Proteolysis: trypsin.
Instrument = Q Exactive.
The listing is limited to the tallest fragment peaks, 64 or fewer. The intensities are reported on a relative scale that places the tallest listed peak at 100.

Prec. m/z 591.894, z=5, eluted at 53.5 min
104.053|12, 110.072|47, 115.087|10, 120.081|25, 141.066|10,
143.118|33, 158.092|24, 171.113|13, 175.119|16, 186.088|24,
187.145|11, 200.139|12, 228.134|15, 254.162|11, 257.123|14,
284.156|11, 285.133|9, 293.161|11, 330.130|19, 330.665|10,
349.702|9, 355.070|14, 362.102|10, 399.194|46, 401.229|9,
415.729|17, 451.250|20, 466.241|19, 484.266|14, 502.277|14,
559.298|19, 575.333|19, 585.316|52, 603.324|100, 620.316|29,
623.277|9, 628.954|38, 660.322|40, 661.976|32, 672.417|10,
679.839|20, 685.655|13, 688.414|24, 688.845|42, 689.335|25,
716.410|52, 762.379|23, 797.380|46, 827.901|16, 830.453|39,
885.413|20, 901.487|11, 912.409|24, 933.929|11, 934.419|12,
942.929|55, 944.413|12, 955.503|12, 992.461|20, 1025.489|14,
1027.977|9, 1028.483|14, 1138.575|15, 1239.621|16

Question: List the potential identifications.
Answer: RPFTTLNAAVDDMFHTLIDHGHYQR (confidence 0.99)

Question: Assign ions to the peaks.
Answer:
- 104.053: imm. M
- 110.072: imm. H
- 120.081: imm. F
- 143.118: internal-AV-CO
- 158.092: y1-NH3
- 171.113: internal-AV
- 175.119: y1
- 186.088: internal-NA
- 200.139: internal-LN-CO
- 228.134: internal-LN
- 254.162: b2
- 257.123: internal-NAA
- 285.133: internal-FH
- 293.161: b5-H2O(2+)
- 330.130: internal-VDD
- 330.665: y5(2+)
- 349.702: b6-H2O(2+)
- 362.102: internal-DDM
- 399.194: y6(2+)
- 401.229: b3
- 415.729: b7(2+)
- 451.250: b8(2+)
- 466.241: y3
- 484.266: b4-H2O
- 502.277: b4
- 575.333: a5
- 585.316: b5-H2O
- 603.324: b5
- 620.316: y10(2+)
- 628.954: y15(3+)
- 660.322: y5
- 661.976: y16(3+)
- 679.839: y11-H2O(2+)
- 685.655: y17(3+)
- 688.414: a6
- 688.845: y11(2+)
- 716.410: b6
- 762.379: y12(2+)
- 797.380: y6
- 827.901: y13(2+)
- 830.453: b7
- 885.413: y14(2+)
- 901.487: b8
- 912.409: y7
- 933.929: y15-H2O(2+)
- 934.419: y15-NH3(2+)
- 942.929: y15(2+)
- 955.503: b9-NH3
- 992.461: y16(2+)
- 1025.489: y8
- 1027.977: y17(2+)
- 1028.483: y17(2+) iso1
- 1138.575: y9
- 1239.621: y10

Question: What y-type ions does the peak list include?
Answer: y1, y3, y5, y6, y7, y8, y9, y10, y11, y12, y13, y14, y15, y16 and y17.

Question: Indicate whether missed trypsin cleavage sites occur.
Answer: Count: 0.

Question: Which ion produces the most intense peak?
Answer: The peak at m/z 603.324 is b5: the first 5 residues (RPFTT), charge 1+.